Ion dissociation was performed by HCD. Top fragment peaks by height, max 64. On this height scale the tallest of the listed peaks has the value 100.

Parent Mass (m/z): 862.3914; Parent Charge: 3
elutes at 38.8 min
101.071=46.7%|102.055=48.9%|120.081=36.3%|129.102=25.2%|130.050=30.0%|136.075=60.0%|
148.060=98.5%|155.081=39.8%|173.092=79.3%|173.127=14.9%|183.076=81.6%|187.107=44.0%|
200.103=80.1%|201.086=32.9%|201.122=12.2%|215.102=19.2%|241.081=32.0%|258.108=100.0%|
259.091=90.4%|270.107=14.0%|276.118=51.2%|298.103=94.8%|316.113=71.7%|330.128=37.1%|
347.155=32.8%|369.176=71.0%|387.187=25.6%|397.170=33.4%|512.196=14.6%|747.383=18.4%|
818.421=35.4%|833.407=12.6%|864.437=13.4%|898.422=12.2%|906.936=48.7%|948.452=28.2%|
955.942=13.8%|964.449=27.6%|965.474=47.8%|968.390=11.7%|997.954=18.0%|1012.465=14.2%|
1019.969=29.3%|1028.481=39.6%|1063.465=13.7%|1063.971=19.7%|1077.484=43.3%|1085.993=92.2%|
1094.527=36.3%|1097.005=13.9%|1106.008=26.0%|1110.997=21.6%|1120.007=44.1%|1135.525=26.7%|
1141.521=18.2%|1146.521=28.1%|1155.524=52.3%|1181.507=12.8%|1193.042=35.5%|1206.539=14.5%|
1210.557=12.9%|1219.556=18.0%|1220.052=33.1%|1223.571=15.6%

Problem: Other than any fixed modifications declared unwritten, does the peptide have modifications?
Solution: Modifications to report: none.

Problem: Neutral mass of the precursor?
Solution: 2584.152 Da [(m/z − 1.00728) × 3].

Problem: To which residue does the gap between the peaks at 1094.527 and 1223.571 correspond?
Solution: The gap is 129.044, which matches glutamate (E), residue mass 129.043.

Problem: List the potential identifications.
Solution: EADVDQDGRVNYEEFARMLAQE
Match confidence: 0.99

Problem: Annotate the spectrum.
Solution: Q immonium 101.071, a1 102.055, F immonium 120.081, y1-H2O 130.050, Y immonium 136.075, y1 148.060, a2 173.092, b2-H2O 183.076, internal DV-CO 187.107, internal AQ 200.103, b2 201.086, internal DV 215.102, y2-H2O 258.108, y2-NH3 259.091, y2 276.118, b3-H2O 298.103, b3 316.113, y3-NH3 330.128, y3 347.155, b4-H2O 397.170, b5-H2O 512.196, y6 747.383, y7 818.421, y15-NH3^2 898.422, y15^2 906.936, y8-NH3 948.452, y16-NH3^2 955.942, y16^2 964.449, y17-NH3^2 1019.969, y17^2 1028.481, b18^2 1063.465, b18^2 isotope 1063.971, y18^2 1085.993, y9 1094.527, b19-H2O^2 1110.997, b19^2 1120.007, y19^2 1135.525, b20-H2O^2 1146.521, b20^2 1155.524, b11-H2O 1181.507, y20^2 1193.042, y10-NH3 1206.539, b21-H2O^2 1210.557, b21^2 1219.556, y21-NH3^2 1220.052, y10 1223.571